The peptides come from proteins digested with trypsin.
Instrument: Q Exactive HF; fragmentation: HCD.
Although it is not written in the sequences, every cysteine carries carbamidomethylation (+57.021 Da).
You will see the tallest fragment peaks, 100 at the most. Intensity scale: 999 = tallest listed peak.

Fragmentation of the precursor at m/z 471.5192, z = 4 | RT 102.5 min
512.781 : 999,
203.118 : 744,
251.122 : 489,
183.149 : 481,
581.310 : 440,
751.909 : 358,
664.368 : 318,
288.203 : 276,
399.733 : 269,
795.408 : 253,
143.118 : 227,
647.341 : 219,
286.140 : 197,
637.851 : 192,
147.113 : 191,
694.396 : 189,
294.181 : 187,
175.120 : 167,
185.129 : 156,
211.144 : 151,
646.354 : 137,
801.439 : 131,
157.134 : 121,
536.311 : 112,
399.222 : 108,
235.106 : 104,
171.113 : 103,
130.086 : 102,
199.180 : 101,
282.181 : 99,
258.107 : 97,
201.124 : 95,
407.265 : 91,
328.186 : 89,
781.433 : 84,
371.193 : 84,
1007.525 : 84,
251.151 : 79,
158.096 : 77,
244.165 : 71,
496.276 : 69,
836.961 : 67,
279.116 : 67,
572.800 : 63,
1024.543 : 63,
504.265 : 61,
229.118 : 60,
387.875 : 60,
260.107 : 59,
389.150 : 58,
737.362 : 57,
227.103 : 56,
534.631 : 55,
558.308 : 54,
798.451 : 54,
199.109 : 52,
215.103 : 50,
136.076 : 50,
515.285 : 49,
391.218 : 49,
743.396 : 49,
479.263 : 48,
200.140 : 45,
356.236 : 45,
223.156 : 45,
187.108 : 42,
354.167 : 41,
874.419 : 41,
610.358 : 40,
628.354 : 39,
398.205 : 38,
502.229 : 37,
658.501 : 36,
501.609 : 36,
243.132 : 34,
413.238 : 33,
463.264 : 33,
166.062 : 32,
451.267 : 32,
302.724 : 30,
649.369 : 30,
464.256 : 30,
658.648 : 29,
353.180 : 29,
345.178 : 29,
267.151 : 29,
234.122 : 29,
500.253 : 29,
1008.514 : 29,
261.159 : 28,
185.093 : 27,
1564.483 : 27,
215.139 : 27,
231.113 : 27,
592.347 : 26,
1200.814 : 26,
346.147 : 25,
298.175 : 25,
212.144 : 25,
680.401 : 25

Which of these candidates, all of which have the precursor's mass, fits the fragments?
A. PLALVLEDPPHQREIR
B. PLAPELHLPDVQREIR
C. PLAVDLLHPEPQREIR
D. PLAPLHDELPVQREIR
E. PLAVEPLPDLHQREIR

Candidate C. Ion matches (b and y): 8 for A, 8 for B, 21 for C, 8 for D and 10 for E.

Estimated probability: 99%
Explained peaks: 175.120 (y1); 288.203 (y2); 798.451 (y6); 399.733 (y6 2+); 464.256 (y7 2+); 1024.543 (y8); 512.781 (y8 2+); 581.310 (y9 2+); 387.875 (y9 3+); 637.851 (y10 2+); 694.396 (y11 2+); 463.264 (y11 3+); 751.909 (y12 2+); 501.609 (y12 3+); 801.439 (y13 2+); 534.631 (y13 3+); 836.961 (y14 2+); 558.308 (y14 3+); 211.144 (b2); 282.181 (b3); 496.276 (b5); 781.433 (y6-NH3); 391.218 (y6-NH3 2+); 1007.525 (y8-NH3); 504.265 (y8-NH3 2+); 572.800 (y9-NH3 2+); 743.396 (y12-NH3 2+); 647.341 (b12-NH3 2+); 183.149 (a2); 628.354 (p 3+); 143.118 (int(AV-CO)); 157.134 (int(LA-CO)); 171.113 (int(AV)); 185.129 (int(LA)); 187.108 (int(VD-CO)); 199.109 (int(PE-CO)); 201.124 (int(DL-CO)); 215.103 (int(VD)); 215.139 (int(EI-CO)); 223.156 (int(LH-CO)); 227.103 (int(PE)); 229.118 (int(DL)); 243.132 (int(EI)); 251.151 (int(LH)); 286.140 (int(AVD)); 328.186 (int(VDL)); 399.222 (int(LAVD)); 479.263 (int(DLLH)); 737.362 (int(PEPQRE))
Likely interfering peptide: FMQELFK (2+, m/z 471.74): 147.113 (y1); 279.116 (b2); 294.181 (y2); 407.265 (y3); 536.311 (y4); 664.368 (y5); 795.408 (y6)